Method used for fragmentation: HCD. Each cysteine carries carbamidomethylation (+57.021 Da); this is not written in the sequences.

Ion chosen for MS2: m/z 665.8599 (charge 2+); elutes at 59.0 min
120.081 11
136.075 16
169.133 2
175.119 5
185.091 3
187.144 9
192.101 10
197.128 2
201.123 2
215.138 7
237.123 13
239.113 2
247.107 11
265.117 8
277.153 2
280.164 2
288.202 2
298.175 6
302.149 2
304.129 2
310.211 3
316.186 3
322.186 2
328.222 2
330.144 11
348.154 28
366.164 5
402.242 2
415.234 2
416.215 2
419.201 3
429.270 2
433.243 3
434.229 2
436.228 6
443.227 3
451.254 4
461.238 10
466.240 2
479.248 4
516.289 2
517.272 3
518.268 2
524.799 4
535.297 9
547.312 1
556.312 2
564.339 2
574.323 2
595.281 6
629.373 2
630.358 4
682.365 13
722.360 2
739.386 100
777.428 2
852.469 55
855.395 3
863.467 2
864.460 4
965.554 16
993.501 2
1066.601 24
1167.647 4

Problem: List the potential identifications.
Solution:
1) YTTLLGFVNFR - confident

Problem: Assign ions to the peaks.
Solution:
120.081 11 Imm-F
136.075 16 Imm-Y
169.133 2 unassigned
175.119 5 y1+
185.091 3 unassigned
187.144 9 internal TL-CO
192.101 10 unassigned
197.128 2 internal TL-H2O
201.123 2 unassigned
215.138 7 internal TL
237.123 13 a2+
239.113 2 unassigned
247.107 11 b2-H2O+
265.117 8 b2+
277.153 2 unassigned
280.164 2 unassigned
288.202 2 unassigned
298.175 6 internal TTL-H2O
302.149 2 unassigned
304.129 2 unassigned
310.211 3 internal TLL-H2O
316.186 3 internal TTL
322.186 2 y2+
328.222 2 internal TLL
330.144 11 unassigned
348.154 28 b3-H2O+
366.164 5 b3+
402.242 2 unassigned
415.234 2 unassigned
416.215 2 unassigned
419.201 3 y3-NH3+
429.270 2 internal TTLL
433.243 3 unassigned
434.229 2 unassigned
436.228 6 y3+
443.227 3 unassigned
451.254 4 a4+
461.238 10 b4-H2O+
466.240 2 unassigned
479.248 4 b4+
516.289 2 unassigned
517.272 3 unassigned
518.268 2 y4-NH3+
524.799 4 y9-H2O++
535.297 9 y4+
547.312 1 unassigned
556.312 2 unassigned
564.339 2 unassigned
574.323 2 b5-H2O+
595.281 6 unassigned
629.373 2 unassigned
630.358 4 unassigned
682.365 13 y5+
722.360 2 y6-NH3+
739.386 100 y6+
777.428 2 unassigned
852.469 55 y7+
855.395 3 unassigned
863.467 2 unassigned
864.460 4 unassigned
965.554 16 y8+
993.501 2 unassigned
1066.601 24 y9+
1167.647 4 y10+

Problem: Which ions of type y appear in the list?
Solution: y1, y2, y3, y4, y5, y6, y7, y8, y9 and y10.

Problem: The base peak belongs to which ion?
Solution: m/z 739.386 is identified as y6+, representing the last 6 residues (GFVNFR), charge 1+.

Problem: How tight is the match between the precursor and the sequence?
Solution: A theoretical m/z of 665.8613 puts the error at -2.2 ppm.